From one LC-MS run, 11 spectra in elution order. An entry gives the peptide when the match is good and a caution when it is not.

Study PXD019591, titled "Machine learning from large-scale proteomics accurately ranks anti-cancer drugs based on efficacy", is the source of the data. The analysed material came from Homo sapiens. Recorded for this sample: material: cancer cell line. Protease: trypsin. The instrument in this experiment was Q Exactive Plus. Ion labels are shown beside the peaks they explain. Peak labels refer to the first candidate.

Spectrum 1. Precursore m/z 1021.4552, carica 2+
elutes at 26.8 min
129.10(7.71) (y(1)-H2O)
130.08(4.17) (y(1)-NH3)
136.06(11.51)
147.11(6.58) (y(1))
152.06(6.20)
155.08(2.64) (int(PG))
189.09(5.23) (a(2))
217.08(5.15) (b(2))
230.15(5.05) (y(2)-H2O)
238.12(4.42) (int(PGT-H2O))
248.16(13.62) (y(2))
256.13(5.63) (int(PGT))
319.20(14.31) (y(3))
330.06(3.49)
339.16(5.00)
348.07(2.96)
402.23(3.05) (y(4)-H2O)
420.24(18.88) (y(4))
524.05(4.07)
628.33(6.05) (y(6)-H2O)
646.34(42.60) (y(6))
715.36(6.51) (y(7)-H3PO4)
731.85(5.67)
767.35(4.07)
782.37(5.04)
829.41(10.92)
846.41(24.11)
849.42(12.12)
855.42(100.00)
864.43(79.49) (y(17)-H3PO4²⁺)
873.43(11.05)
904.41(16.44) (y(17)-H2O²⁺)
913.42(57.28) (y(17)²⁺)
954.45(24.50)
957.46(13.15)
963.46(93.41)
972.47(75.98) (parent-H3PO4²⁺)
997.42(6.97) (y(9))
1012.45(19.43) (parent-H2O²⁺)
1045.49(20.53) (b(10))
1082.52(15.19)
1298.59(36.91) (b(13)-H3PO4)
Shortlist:
#1 SEPGTTSTQRPSS(ph)PETATK (85%)
#2 other (15%)
Chemical formula: C79H133N24O37P | Monoisotopic mass: 2040.9001 Da

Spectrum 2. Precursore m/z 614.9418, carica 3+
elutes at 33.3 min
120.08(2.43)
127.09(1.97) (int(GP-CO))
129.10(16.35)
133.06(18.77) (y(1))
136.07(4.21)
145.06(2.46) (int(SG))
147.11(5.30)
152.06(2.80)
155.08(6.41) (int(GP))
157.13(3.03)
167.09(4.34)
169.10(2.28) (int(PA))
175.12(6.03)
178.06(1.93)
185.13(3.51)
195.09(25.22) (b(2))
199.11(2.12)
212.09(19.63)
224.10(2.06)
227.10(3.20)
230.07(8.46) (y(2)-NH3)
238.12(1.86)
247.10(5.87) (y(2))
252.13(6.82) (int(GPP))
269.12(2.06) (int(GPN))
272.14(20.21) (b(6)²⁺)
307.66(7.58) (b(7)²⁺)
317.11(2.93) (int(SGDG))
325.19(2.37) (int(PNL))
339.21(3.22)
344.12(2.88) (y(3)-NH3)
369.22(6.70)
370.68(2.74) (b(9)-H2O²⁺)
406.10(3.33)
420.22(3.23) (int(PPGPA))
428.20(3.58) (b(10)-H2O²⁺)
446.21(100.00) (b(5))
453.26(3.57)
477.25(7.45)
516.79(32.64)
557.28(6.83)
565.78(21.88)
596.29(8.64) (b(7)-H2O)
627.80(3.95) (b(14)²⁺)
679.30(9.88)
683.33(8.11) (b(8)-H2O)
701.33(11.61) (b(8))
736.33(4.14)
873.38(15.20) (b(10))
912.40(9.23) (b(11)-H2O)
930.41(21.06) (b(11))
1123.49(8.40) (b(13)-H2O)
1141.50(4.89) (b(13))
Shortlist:
#1 HGPPGPASGDGPNLNNNNN (99%)
Chemical formula: C74H111N27O29 | Monoisotopic mass: 1841.8041 Da | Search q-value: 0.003

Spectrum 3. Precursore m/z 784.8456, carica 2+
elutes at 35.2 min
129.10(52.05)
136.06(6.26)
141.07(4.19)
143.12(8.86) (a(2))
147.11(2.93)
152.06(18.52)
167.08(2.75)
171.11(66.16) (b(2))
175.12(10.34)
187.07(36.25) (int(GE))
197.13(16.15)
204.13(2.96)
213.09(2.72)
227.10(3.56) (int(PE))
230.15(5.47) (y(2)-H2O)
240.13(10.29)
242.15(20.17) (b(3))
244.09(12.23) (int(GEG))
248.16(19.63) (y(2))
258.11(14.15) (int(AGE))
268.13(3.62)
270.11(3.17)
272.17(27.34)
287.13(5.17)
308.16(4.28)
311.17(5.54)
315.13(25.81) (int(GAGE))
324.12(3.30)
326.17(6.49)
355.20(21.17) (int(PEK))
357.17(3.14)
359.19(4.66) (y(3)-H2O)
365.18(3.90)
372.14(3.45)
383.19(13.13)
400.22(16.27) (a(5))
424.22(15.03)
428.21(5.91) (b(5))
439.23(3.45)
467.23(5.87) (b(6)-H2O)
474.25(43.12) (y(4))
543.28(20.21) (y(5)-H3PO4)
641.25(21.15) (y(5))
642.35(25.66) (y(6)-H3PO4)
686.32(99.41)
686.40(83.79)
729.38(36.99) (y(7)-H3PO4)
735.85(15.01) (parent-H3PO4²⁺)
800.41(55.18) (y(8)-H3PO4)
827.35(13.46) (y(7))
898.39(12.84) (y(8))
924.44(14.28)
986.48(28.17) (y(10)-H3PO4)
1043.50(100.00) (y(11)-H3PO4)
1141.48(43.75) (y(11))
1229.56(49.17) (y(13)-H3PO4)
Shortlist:
#1 LGAGEGGEASVS(ph)PEKT (99%)
Chemical formula: C61H102N17O29P | Monoisotopic mass: 1567.6767 Da | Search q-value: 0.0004

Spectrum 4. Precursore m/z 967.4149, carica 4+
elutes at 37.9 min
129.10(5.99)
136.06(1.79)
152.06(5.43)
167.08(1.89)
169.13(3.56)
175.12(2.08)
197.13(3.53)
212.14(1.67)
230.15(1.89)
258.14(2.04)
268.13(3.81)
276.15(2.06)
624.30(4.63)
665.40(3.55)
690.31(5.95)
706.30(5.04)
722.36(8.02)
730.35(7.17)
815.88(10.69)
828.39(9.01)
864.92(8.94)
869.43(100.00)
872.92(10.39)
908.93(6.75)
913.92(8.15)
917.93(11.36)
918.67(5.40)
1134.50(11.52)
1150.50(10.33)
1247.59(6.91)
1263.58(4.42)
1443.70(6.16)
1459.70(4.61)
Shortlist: not identified

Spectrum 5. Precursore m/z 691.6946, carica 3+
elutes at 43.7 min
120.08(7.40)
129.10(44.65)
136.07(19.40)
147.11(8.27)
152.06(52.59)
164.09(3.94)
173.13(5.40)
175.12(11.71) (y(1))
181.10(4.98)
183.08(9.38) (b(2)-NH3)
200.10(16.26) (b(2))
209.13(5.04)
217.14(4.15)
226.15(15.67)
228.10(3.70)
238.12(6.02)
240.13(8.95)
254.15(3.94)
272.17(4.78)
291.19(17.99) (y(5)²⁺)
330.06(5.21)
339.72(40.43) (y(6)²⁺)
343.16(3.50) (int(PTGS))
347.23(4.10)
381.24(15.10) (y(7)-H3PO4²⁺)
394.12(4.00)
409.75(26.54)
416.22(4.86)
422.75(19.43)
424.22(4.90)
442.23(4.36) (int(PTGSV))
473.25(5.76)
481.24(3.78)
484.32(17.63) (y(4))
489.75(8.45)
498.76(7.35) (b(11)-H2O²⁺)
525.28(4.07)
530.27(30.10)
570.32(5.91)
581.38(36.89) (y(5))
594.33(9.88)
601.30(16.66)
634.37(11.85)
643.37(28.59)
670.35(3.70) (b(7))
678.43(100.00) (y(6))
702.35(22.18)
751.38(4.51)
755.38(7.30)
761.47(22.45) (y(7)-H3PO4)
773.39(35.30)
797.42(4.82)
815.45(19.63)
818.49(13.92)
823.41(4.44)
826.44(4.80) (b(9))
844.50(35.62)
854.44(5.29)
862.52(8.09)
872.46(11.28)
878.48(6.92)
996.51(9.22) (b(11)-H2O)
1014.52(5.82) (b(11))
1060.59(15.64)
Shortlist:
#1 AQKPTGSVGSTVTT(ph)PPPLVR (90%)
Chemical formula: C87H150N25O31P | Monoisotopic mass: 2072.0667 Da

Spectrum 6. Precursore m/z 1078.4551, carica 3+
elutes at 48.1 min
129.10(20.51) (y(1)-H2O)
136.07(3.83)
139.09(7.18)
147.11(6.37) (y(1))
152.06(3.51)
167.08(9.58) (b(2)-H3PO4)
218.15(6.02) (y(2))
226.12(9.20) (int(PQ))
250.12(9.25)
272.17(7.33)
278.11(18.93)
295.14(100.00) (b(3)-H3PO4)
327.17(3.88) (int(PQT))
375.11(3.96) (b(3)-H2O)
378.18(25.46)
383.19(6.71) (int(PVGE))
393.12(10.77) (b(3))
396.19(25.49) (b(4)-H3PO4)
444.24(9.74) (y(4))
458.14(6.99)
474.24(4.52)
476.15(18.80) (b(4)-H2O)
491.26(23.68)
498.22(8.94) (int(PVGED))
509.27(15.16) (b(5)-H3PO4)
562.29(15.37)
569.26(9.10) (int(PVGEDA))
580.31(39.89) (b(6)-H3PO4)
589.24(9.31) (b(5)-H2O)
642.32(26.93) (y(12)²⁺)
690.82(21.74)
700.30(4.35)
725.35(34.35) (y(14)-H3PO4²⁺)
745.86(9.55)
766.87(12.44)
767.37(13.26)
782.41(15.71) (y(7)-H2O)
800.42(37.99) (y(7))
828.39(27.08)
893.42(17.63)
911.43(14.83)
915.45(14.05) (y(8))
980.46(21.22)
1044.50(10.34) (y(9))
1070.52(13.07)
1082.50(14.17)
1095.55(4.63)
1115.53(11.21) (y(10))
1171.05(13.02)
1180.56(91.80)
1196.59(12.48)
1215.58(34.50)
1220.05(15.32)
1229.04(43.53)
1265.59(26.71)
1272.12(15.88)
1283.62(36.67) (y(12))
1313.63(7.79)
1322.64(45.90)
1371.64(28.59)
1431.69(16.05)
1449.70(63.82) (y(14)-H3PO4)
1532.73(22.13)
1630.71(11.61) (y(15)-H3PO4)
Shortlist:
#1 S(ph)PQTLAPVGEDAMKT(ph)PS(ph)PAAEDAREPEAK (99%)
Chemical formula: C126H208N35O56P3S | Monoisotopic mass: 3232.3438 Da

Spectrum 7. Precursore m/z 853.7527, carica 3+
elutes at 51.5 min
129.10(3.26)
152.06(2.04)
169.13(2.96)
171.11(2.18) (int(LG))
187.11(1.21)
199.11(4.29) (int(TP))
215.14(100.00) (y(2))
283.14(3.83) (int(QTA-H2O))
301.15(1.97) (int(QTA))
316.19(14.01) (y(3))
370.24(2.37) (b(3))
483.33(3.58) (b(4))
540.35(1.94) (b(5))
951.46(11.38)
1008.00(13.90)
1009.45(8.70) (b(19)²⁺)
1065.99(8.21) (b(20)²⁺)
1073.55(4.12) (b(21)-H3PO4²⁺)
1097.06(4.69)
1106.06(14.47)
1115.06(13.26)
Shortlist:
#1 KLQLGTSQEGQGQTAS(ph)HGELLTPV (35%)
#2 KLQLGTS(ph)QEGQGQTASHGELLTPV (25%)
#3 KLQLGT(ph)SQEGQGQTASHGELLTPV (15%)
#4 KLQLGTSQEGQGQT(ph)ASHGELLTPV (15%)
The peaks do not settle the modification site.

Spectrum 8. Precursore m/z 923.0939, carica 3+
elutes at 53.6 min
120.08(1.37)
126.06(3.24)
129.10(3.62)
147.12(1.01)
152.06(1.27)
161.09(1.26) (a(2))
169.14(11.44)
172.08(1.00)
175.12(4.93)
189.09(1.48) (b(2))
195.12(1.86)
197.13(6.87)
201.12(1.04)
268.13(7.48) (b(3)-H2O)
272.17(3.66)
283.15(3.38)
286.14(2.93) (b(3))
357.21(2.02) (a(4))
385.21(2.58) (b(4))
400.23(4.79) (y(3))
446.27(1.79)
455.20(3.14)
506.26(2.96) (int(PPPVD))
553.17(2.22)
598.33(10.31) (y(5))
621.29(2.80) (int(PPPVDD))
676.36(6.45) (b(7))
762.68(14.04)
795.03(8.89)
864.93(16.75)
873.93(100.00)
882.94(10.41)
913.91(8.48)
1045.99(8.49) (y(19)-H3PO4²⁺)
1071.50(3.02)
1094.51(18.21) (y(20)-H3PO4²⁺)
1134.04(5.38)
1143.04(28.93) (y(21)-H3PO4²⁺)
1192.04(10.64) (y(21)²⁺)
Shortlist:
#1 STPVPPPVDDTWLQSASSHS(ph)PTPQR (50%)
#2 STPVPPPVDDTWLQSASS(ph)HSPTPQR (15%)
#3 STPVPPPVDDTWLQSAS(ph)SHSPTPQR (10%)
#4 STPVPPPVDDTWLQS(ph)ASSHSPTPQR (10%)
#5 other (15%)
The peaks do not settle the modification site.

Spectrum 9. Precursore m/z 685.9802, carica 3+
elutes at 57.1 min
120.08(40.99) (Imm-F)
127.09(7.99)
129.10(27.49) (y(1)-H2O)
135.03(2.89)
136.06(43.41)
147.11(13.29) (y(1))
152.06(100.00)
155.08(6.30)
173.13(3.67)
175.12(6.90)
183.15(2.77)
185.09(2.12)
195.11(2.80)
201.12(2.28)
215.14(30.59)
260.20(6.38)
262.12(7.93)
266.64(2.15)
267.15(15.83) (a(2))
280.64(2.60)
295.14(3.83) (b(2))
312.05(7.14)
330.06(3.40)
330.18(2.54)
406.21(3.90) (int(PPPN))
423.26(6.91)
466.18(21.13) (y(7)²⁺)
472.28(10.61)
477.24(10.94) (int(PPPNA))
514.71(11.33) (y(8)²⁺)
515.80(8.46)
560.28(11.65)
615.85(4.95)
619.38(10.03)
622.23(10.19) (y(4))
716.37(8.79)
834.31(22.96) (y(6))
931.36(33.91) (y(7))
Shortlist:
#1 FFPPPNATVGPPPDTY(ph)MK (85%)
#2 other (15%)
Chemical formula: C94H135N20O28PS | Monoisotopic mass: 2054.9213 Da

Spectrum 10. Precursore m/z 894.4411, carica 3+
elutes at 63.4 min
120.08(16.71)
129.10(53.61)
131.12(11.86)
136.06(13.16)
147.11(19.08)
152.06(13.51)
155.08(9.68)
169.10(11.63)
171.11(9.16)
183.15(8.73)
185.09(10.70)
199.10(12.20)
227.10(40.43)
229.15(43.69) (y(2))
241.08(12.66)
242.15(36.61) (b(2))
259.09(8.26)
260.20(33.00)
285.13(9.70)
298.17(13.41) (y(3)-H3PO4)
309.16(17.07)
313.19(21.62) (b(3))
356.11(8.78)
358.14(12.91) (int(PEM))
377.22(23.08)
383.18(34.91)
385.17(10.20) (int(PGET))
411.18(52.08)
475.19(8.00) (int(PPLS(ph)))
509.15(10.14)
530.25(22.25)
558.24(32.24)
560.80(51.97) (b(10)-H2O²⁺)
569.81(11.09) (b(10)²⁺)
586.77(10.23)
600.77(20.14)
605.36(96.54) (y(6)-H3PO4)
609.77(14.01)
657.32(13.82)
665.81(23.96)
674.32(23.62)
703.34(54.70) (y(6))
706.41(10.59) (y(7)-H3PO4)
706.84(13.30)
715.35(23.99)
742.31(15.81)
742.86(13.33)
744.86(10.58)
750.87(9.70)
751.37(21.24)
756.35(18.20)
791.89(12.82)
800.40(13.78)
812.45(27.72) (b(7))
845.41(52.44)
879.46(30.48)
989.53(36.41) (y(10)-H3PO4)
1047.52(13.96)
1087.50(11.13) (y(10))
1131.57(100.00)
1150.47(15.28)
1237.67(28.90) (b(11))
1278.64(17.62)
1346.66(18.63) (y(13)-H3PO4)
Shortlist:
#1 LQALKEEPQTVPEMPGETPPLS(ph)PI (90%)
Chemical formula: C116H190N27O41PS | Monoisotopic mass: 2680.3071 Da | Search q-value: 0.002

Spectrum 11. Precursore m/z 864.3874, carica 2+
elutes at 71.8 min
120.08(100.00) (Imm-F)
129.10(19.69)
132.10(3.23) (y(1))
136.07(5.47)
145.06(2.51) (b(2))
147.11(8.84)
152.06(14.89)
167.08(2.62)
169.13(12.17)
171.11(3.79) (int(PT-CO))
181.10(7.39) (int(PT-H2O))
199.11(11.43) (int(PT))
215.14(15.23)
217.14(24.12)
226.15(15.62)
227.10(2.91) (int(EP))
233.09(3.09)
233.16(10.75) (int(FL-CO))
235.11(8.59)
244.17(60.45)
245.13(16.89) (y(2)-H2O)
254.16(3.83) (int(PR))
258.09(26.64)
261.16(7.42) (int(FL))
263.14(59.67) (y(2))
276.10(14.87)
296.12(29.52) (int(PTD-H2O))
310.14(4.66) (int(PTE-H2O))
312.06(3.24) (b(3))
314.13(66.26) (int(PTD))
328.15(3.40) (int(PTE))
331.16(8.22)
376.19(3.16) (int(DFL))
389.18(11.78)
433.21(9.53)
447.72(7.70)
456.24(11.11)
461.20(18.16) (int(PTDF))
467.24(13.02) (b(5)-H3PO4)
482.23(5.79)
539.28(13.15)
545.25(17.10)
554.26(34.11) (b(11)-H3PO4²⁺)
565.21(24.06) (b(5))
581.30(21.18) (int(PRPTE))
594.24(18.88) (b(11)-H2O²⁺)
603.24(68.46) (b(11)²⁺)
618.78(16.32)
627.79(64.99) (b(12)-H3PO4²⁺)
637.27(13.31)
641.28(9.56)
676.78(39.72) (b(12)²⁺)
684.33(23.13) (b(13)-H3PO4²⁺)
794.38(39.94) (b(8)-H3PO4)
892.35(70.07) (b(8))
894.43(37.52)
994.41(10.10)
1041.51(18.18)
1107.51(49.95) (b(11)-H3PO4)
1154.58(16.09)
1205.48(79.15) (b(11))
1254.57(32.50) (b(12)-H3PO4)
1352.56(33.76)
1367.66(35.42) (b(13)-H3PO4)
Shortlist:
#1 SGS(ph)PRPTEPTDFLML (85%)
#2 S(ph)GSPRPTEPTDFLML (15%)
The peaks do not settle the modification site.
Chemical formula: C72H115N18O27PS | Monoisotopic mass: 1726.7637 Da | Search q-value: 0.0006